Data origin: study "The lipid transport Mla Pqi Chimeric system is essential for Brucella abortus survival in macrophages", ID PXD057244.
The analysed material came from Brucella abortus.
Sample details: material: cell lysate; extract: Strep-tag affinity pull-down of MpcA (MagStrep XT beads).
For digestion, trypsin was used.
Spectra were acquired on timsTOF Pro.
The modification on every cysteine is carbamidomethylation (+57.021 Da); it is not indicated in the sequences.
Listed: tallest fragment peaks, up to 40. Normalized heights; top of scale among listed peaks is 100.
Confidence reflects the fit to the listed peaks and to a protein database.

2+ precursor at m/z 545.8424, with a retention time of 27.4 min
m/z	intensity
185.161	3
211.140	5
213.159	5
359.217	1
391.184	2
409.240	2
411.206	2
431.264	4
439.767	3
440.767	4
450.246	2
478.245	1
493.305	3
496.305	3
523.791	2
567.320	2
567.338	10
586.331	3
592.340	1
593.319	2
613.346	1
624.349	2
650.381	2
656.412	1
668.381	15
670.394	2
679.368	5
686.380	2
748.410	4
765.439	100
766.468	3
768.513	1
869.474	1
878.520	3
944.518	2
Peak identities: 765.44 [y7], 668.38 [y6], 567.34 [y5], 213.16 [b2], 748.41 [y7-NH3], 878.52 [y8], 496.31 [y4], 439.77 [y8++], 650.38 [y6-H2O], 478.25 [PTAAH internal]
Peptide call: VLIPTAAHIR (0.99)
Modified residues: none
Chemical formula: C50H87N15O12
Bond coverage: 5 of 9
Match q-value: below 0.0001
Source protein: Isocitrate lyase (aceA, Q57BR0)
Taxon: Brucella abortus
Order not fixed by the main ion series: V1-L2, A7-R10